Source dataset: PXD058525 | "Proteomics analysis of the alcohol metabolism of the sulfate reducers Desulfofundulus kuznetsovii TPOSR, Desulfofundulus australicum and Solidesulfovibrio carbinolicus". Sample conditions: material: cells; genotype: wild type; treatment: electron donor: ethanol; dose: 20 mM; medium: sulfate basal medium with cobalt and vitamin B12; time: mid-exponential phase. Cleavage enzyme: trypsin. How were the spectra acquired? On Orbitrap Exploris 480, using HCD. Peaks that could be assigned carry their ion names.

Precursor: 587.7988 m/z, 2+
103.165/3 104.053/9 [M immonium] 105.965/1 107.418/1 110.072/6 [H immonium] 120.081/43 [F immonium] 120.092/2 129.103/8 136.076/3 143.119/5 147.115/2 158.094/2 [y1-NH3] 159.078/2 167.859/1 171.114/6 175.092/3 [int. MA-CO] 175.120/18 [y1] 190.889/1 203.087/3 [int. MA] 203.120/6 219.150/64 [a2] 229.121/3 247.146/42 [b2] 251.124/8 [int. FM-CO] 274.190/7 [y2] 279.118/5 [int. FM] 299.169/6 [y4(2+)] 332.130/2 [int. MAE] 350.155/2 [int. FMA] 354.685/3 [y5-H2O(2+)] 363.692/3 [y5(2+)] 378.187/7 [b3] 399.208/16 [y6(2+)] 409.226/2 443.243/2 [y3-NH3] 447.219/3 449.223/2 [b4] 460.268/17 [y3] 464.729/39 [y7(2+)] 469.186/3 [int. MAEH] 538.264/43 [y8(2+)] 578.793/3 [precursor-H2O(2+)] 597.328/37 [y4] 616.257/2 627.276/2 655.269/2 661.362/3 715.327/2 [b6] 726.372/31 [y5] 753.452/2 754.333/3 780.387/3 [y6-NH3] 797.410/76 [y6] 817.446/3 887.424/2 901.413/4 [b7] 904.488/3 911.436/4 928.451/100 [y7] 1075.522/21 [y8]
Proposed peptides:
1. VFMAEHWVR (prob. 0.99)
Modified residues: none
Formula: C55H79N15O12S
Calculated mass: 1173.5753 Da
Backbone bonds with an ion: 8 of 8
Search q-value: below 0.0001
Protein: Uncharacterized protein (C3Y92_19315, A0A4P6HPN7)
Residues: 14-22
Observed mass: 1173.583 Da
Stretches of unproven order: none